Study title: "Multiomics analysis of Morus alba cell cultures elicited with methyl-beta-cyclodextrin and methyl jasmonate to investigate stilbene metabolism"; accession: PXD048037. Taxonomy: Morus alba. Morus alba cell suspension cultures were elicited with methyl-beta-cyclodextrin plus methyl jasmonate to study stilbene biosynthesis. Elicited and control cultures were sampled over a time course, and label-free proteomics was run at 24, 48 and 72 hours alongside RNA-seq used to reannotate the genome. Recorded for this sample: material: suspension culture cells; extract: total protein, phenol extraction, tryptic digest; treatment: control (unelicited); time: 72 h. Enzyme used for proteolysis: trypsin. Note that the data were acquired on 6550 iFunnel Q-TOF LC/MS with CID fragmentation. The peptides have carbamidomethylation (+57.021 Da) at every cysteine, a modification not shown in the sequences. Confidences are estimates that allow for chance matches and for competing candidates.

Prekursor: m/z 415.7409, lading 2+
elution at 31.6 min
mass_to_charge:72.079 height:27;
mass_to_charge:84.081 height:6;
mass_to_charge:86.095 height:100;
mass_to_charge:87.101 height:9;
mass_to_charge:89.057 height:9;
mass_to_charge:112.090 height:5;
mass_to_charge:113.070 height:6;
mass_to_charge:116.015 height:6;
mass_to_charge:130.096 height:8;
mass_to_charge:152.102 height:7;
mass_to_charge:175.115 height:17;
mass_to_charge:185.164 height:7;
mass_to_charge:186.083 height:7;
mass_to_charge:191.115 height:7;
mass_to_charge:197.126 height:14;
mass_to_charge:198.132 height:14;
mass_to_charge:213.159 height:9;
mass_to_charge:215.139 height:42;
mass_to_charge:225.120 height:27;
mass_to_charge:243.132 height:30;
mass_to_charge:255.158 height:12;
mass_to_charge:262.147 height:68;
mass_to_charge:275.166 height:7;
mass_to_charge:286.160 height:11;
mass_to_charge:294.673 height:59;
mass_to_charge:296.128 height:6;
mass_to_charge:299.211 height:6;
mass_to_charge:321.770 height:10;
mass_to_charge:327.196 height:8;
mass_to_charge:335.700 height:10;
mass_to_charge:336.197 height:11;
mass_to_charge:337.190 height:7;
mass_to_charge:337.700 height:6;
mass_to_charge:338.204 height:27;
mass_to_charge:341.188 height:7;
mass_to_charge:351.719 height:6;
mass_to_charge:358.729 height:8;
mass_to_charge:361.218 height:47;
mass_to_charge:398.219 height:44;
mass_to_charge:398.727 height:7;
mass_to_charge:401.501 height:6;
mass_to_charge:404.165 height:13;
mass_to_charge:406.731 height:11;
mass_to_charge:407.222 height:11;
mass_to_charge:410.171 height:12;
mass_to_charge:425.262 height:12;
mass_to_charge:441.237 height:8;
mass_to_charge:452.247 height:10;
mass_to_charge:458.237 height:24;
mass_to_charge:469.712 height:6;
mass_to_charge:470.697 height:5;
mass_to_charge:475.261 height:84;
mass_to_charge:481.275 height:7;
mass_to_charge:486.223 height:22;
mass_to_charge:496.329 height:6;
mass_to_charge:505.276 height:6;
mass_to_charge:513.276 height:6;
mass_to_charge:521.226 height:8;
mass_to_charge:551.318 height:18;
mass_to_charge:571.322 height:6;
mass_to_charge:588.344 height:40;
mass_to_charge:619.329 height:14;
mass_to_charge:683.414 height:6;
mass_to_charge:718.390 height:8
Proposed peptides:
1) ELLNVSR, 95%
PTMs: none
Mass error: +1.8 ppm
Explained intensity: 62%
Protein match: V-type proton ATPase subunit E (L484_012086, W9RQ18)
Observed mass: 829.467 Da
Order not shown by the fragments: E1-L2
Marked peaks: immonium V 72.079; immonium L/I 86.095; y1 175.115; a2 215.139; b2-H2O 225.120; b2 243.132; y2 262.147; y5-NH3^2 286.160; y5^2 294.673; b3-H2O 338.204; y3 361.218; precursor-H2O^2 406.731; precursor-NH3^2 407.222; b4-H2O 452.247; y4-NH3 458.237; y4 475.261; b5-H2O 551.318; y5-NH3 571.322; y5 588.344; y6-H2O 683.414